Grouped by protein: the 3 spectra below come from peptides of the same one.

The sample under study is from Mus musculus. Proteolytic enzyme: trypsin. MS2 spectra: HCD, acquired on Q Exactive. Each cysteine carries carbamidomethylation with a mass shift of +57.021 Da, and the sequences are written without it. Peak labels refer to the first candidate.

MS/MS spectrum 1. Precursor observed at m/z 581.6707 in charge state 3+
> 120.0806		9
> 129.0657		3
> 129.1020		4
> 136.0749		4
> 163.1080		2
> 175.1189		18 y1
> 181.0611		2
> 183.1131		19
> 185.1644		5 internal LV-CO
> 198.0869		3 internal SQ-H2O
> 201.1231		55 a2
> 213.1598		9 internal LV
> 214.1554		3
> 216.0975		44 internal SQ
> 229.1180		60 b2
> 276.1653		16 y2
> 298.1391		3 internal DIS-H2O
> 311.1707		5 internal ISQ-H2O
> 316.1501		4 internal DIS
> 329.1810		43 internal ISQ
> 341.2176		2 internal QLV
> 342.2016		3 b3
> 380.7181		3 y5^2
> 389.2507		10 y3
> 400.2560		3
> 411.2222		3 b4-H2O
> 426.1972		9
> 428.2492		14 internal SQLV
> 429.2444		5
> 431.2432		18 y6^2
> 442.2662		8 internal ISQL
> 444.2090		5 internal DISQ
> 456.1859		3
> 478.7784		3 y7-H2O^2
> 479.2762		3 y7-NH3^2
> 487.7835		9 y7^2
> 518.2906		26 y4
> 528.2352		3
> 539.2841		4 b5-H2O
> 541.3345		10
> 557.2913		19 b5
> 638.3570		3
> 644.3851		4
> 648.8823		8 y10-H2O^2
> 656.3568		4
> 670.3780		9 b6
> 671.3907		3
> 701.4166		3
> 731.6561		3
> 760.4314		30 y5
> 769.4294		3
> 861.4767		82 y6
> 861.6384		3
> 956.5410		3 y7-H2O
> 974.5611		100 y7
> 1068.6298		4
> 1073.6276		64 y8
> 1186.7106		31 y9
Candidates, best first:
1. IDISQLVITK[GG]ELTR (0.99)

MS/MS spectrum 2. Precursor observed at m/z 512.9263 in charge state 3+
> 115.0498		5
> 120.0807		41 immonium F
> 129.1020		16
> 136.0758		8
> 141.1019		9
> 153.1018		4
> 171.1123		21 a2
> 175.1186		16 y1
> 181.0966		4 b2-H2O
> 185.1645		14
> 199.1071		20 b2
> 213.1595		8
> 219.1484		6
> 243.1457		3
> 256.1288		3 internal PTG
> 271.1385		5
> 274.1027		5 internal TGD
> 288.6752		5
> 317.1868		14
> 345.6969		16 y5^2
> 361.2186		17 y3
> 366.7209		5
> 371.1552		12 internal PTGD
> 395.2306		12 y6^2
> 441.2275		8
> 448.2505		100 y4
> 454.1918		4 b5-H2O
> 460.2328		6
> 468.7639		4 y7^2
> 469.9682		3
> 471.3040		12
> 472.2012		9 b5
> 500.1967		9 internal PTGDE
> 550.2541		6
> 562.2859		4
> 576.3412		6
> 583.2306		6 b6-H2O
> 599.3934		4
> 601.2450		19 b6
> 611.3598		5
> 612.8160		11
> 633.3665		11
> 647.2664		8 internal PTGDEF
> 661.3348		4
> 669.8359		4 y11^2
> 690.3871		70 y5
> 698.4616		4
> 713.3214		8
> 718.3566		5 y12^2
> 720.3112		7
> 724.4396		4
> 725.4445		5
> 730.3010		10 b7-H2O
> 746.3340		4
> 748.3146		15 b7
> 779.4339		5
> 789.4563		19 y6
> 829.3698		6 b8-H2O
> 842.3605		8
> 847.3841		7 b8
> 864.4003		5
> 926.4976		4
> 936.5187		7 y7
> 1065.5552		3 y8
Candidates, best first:
1. TPTGDEFVK[GG]SSVR (0.99)
Likely interfering peptide: RLQVNILVKPARK (3+, m/z 512.34): 471.3040 y4; 599.3934 y5; 611.3598 b5; 698.4616 y6; 724.4396 b6

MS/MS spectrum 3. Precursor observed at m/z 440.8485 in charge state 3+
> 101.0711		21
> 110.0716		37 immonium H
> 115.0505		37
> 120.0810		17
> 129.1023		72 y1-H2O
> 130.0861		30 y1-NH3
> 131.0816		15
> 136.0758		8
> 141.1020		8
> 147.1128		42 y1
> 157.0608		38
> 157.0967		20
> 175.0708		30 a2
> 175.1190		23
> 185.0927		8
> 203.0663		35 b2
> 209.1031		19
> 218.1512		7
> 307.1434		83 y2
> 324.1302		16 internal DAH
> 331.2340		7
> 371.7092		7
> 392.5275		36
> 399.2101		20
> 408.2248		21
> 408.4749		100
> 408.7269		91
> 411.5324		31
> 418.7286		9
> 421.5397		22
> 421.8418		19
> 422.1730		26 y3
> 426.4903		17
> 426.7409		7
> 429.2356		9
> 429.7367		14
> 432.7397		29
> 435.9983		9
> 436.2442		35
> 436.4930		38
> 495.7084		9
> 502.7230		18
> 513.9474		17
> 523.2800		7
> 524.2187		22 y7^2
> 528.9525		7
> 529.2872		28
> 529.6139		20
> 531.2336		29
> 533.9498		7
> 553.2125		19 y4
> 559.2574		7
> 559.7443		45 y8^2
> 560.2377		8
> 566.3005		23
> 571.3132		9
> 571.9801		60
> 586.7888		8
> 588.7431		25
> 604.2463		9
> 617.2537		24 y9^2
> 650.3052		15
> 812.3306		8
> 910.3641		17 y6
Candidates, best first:
1. SDAHDK[GG]MDCK (0.99)

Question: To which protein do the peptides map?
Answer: DNA polymerase delta catalytic subunit (Pold1, P52431).

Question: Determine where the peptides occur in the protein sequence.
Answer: TPTGDEFVKSSVR (638-650), SDAHDKMDCK (816-825), IDISQLVITKELTR (874-887).

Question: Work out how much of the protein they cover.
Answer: Residue count: 37 covered of 1105 total (3%).